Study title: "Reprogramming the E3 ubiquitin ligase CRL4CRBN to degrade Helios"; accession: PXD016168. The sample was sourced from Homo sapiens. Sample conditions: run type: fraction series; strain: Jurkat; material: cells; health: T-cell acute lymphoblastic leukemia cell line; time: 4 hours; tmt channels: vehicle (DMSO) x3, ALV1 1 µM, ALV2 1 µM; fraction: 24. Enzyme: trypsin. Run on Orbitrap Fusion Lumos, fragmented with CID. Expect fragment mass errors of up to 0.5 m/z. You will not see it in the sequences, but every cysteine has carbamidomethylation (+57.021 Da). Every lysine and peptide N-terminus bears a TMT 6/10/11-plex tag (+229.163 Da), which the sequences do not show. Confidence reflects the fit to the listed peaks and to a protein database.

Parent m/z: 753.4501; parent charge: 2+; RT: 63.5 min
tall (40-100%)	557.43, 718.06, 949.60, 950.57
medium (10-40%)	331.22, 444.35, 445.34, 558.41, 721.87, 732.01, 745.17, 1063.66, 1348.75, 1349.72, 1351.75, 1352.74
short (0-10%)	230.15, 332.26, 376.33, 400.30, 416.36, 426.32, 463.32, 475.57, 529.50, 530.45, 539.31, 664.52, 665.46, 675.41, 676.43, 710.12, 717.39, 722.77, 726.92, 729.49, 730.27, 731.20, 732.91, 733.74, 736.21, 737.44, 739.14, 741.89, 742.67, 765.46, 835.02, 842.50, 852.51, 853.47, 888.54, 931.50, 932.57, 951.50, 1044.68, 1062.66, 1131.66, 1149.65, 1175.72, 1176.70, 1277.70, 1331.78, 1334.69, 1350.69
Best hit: TLLPSTSNSK [confident, 99%]
Chemical formula: C60[13C]8H118N14[15N]2O21
Matched intensity: 32%
Backbone bonds with an ion: 8 of 9
Source protein: MAX gene-associated protein (MGA, Q8IWI9)
Species: Homo sapiens
Annotated peaks: {"376.33": "y1 +K", "463.32": "y2 +S", "664.52": "y4 +SN", "765.46": "y5 +T", "852.51": "y6 +S", "949.60": "y7 +P", "1062.66": "y8 +L", "1175.72": "y9 +L", "331.22": "b1 +T", "444.35": "b2 +L", "557.43": "b3 +L", "842.50": "b6 +PST", "931.50": "y7-18", "932.57": "y7-17", "1044.68": "y8-18", "426.32": "b2-18", "416.36": "a2", "529.50": "a3"}